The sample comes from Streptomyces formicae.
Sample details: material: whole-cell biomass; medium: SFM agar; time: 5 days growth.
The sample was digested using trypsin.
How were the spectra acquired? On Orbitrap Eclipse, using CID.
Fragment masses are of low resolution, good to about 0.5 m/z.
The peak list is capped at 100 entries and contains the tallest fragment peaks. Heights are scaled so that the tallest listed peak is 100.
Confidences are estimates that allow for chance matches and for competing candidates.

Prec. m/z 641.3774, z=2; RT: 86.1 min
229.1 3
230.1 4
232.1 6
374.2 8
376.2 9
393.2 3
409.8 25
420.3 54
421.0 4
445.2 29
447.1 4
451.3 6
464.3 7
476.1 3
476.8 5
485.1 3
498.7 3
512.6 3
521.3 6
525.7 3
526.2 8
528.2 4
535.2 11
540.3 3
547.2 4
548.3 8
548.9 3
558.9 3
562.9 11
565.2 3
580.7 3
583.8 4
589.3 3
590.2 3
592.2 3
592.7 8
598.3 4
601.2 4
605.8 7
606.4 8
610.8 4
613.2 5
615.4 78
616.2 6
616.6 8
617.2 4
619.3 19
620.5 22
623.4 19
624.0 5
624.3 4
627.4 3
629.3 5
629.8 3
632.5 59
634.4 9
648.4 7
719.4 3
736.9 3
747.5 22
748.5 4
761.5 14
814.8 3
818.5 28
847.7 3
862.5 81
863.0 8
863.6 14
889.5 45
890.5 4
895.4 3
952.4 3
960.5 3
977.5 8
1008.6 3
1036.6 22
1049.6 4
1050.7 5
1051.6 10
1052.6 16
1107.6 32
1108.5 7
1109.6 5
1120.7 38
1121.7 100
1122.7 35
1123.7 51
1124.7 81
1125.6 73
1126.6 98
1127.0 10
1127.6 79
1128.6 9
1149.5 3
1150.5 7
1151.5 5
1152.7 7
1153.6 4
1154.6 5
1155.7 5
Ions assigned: 393.2 [y3 +FAR], 464.3 [y4 +A], 535.2 [y5 +A], 648.4 [y6 +L], 761.5 [y7 +L], 862.5 [y8 +T], 420.3 [b1 +(tmtpro)-D], 521.3 [b2 +T], 634.4 [b3 +L], 747.5 [b4 +L], 818.5 [b5 +A], 889.5 [b6 +A], 1036.6 [b7 +F], 1107.6 [b8 +A], 376.2 [y3-NH3], 606.4 [a3], 719.4 [a4], 1008.6 [a7], 632.5 [parent-H2O++], 748.5 [b4 M+1], 890.5 [b6 M+1], 1108.5 [b8 M+1]
Peptide: (tmtpro)-DTLLAAFAR 0.99
Chemical formula: C52[13C]7H97N13[15N]2O16
Share of listed intensity explained: 29%
Bond coverage: 8 of 8
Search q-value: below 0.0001
From protein: Phosphomannomutase (KY5_5049c, A0A291QEX6)
Residues: 236-244
Stretches of unproven order: none